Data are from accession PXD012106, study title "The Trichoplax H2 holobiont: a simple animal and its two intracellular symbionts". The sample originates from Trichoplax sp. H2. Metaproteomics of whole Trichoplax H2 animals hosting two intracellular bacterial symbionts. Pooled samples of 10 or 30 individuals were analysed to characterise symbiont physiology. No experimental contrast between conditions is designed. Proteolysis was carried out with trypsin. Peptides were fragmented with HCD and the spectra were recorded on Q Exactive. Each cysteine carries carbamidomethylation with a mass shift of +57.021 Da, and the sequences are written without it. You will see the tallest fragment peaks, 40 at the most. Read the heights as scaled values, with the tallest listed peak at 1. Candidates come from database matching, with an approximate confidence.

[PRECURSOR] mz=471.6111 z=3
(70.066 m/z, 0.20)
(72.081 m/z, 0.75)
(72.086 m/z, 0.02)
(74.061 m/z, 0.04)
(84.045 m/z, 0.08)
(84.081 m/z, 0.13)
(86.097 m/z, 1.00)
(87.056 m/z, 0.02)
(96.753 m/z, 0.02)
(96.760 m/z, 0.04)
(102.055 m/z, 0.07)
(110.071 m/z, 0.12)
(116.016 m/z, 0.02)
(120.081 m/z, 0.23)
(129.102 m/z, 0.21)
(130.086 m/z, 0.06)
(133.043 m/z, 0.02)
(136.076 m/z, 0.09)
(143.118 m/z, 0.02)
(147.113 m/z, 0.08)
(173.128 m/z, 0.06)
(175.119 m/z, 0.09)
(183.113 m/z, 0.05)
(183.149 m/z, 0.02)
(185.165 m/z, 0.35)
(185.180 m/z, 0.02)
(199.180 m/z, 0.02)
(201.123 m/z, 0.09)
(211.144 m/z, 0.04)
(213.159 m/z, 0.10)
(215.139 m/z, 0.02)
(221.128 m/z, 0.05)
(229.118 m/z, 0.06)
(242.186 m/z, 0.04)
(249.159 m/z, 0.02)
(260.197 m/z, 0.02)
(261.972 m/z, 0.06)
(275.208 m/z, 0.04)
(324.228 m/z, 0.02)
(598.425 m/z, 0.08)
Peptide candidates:
1. VIVEDCVPILKK 90%
PTMs: only the fixed ones | Chemical formula: C64H113N15O18S | Monoisotopic mass: 1411.8109 Da | Error: +0.4 ppm | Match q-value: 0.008 | Residues whose order the peaks leave open: V1-I2, V3-V7, P8-L10
Ions assigned:
m/z 70.066: Imm-P
m/z 72.081: Imm-V
m/z 74.061: y1++
m/z 84.045: Imm-E-H2O
m/z 84.081: Imm-K-NH3
m/z 86.097: Imm-L/I
m/z 102.055: Imm-E
m/z 129.102: y1-H2O+
m/z 130.086: y1-NH3+
m/z 133.043: Imm-C(cam)
m/z 147.113: y1+
m/z 183.149: int. PI-CO
m/z 185.165: a2+
m/z 201.123: int. VE-CO
m/z 211.144: int. PI
m/z 213.159: b2+
m/z 229.118: int. VE
m/z 242.186: int. LK
m/z 275.208: y2+
m/z 324.228: int. PIL
m/z 598.425: y5+